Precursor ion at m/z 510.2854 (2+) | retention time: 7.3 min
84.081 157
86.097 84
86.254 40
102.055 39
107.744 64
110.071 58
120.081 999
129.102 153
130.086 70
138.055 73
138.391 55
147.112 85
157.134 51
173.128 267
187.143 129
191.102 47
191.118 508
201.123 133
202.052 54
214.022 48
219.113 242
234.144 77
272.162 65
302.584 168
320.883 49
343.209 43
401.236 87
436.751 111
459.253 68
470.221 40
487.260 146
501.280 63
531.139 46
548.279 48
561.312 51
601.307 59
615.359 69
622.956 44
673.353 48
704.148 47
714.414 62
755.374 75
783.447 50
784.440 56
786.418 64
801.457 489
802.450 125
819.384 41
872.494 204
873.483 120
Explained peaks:
* 147.112 = y1 +K
* 234.144 = y2 +S
* 459.253 = y4 +PQ
* 615.359 = y5 +R
* 714.414 = y6 +V
* 801.457 = y7 +S
* 401.236 = y7++
* 872.494 = y8 +A
* 436.751 = y8++
* 219.113 = b2 +FA
* 561.312 = b5 +SVR
* 786.418 = b7 +PQ
* 129.102 = y1-H2O
* 130.086 = y1-NH3
* 783.447 = y7-H2O
* 784.440 = y7-NH3
* 191.118 = a2
* 501.280 = p-H2O++
* 343.209 = int SVR
* 84.081 = Imm-K-NH3
* 120.081 = Imm-F
Best match: FASVRPQSK [99%]
Mods: none
Molecular formula: C45H74N14O13
Error: +0.3 ppm
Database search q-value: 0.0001
From protein: Enoyl reductase (ER) domain-containing protein (ASPBRDRAFT_28578, A0A1L9UNP7)
Protein positions: 246-254
Organism: Aspergillus brasiliensis
Measured neutral mass: 1018.556 Da

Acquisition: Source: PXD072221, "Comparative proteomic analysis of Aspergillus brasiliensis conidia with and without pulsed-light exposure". Sample source (organism): Aspergillus brasiliensis CBS 101740. Experimental condition: strain: CBS 101740; material: conidia; treatment: untreated control; dose: 0 J/cm2. The protein sample was treated with trypsin for digestion. Run on Q Exactive HF.